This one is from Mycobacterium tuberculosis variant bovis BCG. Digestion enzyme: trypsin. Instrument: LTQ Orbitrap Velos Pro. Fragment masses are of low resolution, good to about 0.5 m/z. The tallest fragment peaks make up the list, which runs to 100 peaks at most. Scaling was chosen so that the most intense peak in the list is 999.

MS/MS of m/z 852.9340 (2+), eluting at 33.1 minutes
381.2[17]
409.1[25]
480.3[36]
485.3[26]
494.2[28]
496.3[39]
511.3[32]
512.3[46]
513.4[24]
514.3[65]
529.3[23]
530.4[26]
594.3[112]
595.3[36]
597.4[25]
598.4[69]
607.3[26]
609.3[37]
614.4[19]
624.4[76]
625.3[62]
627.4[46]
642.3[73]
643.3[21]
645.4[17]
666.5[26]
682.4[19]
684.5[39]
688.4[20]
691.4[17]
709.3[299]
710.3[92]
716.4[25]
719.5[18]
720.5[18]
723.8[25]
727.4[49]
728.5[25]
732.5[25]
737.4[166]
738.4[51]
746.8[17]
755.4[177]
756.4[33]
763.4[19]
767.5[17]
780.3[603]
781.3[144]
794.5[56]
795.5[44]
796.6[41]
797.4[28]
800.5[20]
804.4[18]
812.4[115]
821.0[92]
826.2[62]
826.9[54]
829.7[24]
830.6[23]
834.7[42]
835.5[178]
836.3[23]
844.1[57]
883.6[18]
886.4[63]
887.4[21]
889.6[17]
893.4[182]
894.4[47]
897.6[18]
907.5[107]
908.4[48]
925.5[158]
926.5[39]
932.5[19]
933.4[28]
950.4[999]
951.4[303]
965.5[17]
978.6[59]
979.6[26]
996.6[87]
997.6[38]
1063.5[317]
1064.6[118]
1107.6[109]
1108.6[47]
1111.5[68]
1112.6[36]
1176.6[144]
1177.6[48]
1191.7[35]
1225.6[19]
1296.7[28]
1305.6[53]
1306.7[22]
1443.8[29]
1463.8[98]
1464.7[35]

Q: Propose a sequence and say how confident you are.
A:
#1 LQGTELLGLADNAM[Oxidation]SR	near certain, 99%

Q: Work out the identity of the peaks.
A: 409.1 y3+, 480.3 y4+, 511.3 b5-H2O+, 512.3 b5-NH3+, 529.3 b5+, 594.3 y5+, 595.3 y5+ 13C, 624.4 b6-H2O+, 642.3 b6+, 643.3 b6+ 13C, 709.3 y6+, 710.3 y6+ 13C, 727.4 a7+, 737.4 b7-H2O+, 755.4 b7+, 756.4 b7+ 13C, 780.3 y7+, 781.3 y7+ 13C, 794.5 b8-H2O+, 812.4 b8+, 893.4 y8+, 894.4 y8+ 13C, 907.5 b9-H2O+, 925.5 b9+, 926.5 b9+ 13C, 933.4 y9-NH3+, 950.4 y9+, 951.4 y9+ 13C, 978.6 b10-H2O+, 996.6 b10+, 997.6 b10+ 13C, 1063.5 y10+, 1064.6 y10+ 13C, 1111.5 b11+, 1112.6 b11+ 13C, 1176.6 y11+, 1177.6 y11+ 13C, 1225.6 b12+, 1296.7 b13+, 1305.6 y12+, 1306.7 y12+ 13C, 1443.8 b14+, 1463.8 y14+, 1464.7 y14+ 13C

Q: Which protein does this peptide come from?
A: Oligopeptide transport ATP-binding protein OppD (oppD, P9WQJ5), residues 70 to 85.

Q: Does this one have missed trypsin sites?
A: Zero missed sites.

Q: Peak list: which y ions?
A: y3, y4, y5, y6, y7, y8, y9, y10, y11, y12 and y14.

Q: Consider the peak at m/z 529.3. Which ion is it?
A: The ion observed at m/z 529.3 is b5+. It represents the first 5 residues (LQGTE), charge 1+.